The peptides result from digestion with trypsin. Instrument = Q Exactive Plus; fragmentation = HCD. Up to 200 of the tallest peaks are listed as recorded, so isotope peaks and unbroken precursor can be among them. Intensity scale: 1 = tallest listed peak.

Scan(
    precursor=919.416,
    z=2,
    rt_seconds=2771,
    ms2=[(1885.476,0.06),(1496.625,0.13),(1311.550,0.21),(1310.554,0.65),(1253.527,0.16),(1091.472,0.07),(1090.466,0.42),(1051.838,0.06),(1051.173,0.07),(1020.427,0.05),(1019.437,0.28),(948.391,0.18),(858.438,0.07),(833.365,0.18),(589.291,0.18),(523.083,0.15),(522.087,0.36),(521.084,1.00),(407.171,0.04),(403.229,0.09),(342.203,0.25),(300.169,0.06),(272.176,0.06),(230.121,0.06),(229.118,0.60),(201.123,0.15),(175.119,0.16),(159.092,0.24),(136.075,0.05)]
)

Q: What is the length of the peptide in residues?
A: Residue count: 16.

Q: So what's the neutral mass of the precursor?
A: With 1.00728 as the proton mass, (m/z − 1.00728) × 2 = 1836.817 Da.

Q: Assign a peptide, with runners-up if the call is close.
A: {"VELWGYAADEDADVER": "firm, 99%"}

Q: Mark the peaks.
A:
  136.075 immonium Y
  159.092 immonium W
  175.119 y1
  201.123 a2
  229.118 b2
  230.121 b2 iso1
  272.176 internal LW-CO
  300.169 internal LW
  342.203 b3
  403.229 y3
  407.171 internal WGY
  589.291 y5
  833.365 y7
  948.391 y8
  1019.437 y9
  1090.466 y10
  1091.472 y10 iso1
  1253.527 y11
  1310.554 y12
  1311.550 y12 iso1
  1496.625 y13

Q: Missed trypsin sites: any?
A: No missed sites.